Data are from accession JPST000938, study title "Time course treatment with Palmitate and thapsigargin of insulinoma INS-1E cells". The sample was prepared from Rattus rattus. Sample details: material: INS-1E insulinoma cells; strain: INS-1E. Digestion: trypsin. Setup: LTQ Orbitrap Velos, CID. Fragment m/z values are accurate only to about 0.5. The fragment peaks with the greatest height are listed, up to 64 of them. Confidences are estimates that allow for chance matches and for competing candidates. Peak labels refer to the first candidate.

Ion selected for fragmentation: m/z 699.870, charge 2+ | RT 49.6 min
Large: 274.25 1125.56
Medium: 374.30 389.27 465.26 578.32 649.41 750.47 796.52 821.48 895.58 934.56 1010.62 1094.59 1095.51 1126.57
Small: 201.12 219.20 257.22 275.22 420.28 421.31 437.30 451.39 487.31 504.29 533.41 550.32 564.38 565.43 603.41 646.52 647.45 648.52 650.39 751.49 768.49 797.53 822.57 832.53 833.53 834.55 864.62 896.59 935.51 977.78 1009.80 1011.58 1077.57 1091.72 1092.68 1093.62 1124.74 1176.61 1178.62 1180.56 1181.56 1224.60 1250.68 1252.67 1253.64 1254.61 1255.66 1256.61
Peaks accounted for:
- 274.25: y2
- 389.27: y3
- 504.29: y4
- 603.41: y5
- 750.47: y6
- 821.48: y7
- 934.56: y8
- 465.26: b1
- 578.32: b2
- 649.41: b3
- 796.52: b4
- 895.58: b5
- 1010.62: b6
- 1125.56: b7
- 1224.60: b8
- 257.22: y2-NH3
- 487.31: y4-NH3
- 437.30: a1
- 550.32: a2
- 768.49: a4
- 650.39: b3 isotope
- 751.49: y6 isotope
- 797.53: b4 isotope
- 822.57: y7 isotope
- 896.59: b5 isotope
- 935.51: y8 isotope
- 1011.58: b6 isotope
- 1126.57: b7 isotope
Peptide candidates: {"[iTRAQ8plex]-C[Carbamidomethyl]LAFVDDVR": "99%"}
Mods: an iTRAQ 8-plex tag on the N-terminus and carbamidomethylation on C1
Chemical formula: C54[13C]7H99N16[15N]O18S
Matched intensity: 66%
Bonds covered: 8 of 8
Source protein: KAT8 regulatory NSL complex subunit 2 (Kansl2, Q6AY70)
Position in protein: 302-310
Residues whose order the peaks leave open: none